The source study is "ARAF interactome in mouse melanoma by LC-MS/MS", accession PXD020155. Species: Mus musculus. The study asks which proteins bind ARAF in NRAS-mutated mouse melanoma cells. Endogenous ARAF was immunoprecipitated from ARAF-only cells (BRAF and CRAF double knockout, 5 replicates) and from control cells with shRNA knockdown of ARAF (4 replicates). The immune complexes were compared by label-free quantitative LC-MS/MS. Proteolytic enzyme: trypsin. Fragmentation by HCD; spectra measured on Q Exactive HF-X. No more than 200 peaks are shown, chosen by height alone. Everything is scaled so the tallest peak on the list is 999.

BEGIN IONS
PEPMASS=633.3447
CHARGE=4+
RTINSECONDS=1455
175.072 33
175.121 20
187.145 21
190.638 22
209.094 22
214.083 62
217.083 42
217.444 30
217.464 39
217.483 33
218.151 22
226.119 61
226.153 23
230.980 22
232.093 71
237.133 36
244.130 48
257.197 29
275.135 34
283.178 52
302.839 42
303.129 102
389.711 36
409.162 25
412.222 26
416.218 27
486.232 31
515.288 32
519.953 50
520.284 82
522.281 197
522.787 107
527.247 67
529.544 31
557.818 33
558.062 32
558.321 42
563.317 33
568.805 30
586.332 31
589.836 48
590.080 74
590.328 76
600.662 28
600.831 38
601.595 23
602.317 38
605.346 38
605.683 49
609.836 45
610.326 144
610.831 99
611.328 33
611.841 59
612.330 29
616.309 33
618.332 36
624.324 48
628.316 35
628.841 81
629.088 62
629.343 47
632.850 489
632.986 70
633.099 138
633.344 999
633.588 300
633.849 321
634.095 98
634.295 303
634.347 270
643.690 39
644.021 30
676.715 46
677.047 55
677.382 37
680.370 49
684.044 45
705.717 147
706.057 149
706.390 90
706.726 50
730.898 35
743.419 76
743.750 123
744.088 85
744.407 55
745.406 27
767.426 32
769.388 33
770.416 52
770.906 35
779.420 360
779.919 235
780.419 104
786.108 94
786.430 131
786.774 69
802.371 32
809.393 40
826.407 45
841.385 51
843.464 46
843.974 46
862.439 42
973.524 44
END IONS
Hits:
  SSGALSVDKKPTSTKPSSSAPRVSR, 0.99
PTMs: none | Molecular formula: C105H184N34O38 | Precursor error: -0.5 ppm | Intensity explained: 51% | Bonds covered: 13 of 24 | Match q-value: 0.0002
Fragment ions:
ion	m/z
b2	175.072
y1	175.121
b3-H2O	214.083
b3	232.093
int(DK)	244.130
int(KK)	257.197
a4	275.135
b4	303.129
b5	416.218
int(PTSTK)	515.288
y15+++	519.953
y15+++ isotope	520.284
y10++	522.281
y10++ isotope	522.787
int(PSSSAP)	527.247
y11++	586.332
b7	602.317
y17+++	605.346
y17+++ isotope	605.683
prec-H2O++++	628.841
prec-NH3++++	629.088
prec-NH3++++ isotope	629.343
prec++++	633.344
y18+++	643.690
y18+++ isotope	644.021
y19+++	676.715
y19+++ isotope	677.047
y19+++ 2nd isotope	677.382
b14++	680.370
y20+++	705.717
y20+++ isotope	706.057
y20+++ 2nd isotope	706.390
y20+++ 3rd isotope	706.726
y14++	730.898
y21+++	743.419
y21+++ isotope	743.750
y21+++ 2nd isotope	744.088
b15++	744.407
y15-H2O++	770.416
y15-NH3++	770.906
y15++	779.420
y15++ isotope	779.919
y15++ 2nd isotope	780.419
y23+++	786.108
y16++	843.464
b10	973.524